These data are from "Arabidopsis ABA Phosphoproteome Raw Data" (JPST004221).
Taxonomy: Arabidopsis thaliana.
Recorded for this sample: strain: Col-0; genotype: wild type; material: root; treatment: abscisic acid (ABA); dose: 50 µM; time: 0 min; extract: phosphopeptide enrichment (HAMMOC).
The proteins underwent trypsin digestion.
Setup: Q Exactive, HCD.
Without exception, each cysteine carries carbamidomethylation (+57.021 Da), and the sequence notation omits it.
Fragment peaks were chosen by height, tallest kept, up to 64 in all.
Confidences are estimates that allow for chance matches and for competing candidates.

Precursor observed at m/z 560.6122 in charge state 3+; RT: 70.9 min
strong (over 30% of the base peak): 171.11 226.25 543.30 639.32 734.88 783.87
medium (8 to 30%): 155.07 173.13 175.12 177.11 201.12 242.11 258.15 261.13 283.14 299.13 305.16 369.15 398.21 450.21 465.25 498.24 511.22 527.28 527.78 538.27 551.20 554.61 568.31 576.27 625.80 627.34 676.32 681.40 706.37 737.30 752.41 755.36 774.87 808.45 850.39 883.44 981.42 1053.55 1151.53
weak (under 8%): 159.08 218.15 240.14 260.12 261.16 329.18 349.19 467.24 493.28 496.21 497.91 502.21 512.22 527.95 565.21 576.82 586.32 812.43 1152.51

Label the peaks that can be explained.
y15^2 783.87 | b2 171.11 | y15-H3PO4^2 734.88 | y6-H3PO4 639.32 | y10-H3PO4 1053.55 | parent-H2O^3 554.61 | y7-H3PO4 752.41 | y14^2 755.36 | y8-H3PO4 883.44 | y12^2 676.32 | y6 737.30 | y14-H3PO4^2 706.37 | y5-H3PO4 538.27 | y10 1151.53 | b3 258.15 | y12-H3PO4^2 627.34 | y7 850.39 | y8 981.42 | y10^2 576.27 | y6^2 369.15 | TV internal 201.12 | y11^2 625.80 | TV-CO internal 173.13 | y10-H3PO4^2+i 527.78 | b8-H2O 681.40 | b7-H2O 568.31 | y10-H3PO4^2 527.28 | y15-H2O^2 774.87 | SAT-H2O internal 242.11 | y11-H3PO4^2 576.82 | b9-H2O 812.43 | y4-H3PO4 467.24 | y4 565.21 | y2 261.16 | SAT internal 260.12 | b7 586.32 | b4 329.18 | b3-H2O 240.14 | parent-H3PO4^3 527.95 | SA internal 159.08

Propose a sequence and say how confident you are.
1. LGSATVGLMITAS[Phospho]HNK | 0.99

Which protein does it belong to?
Phosphoacetylglucosamine mutase (DRT101, P57750), residues 56 to 71; number of other genes with the same peptide: 2.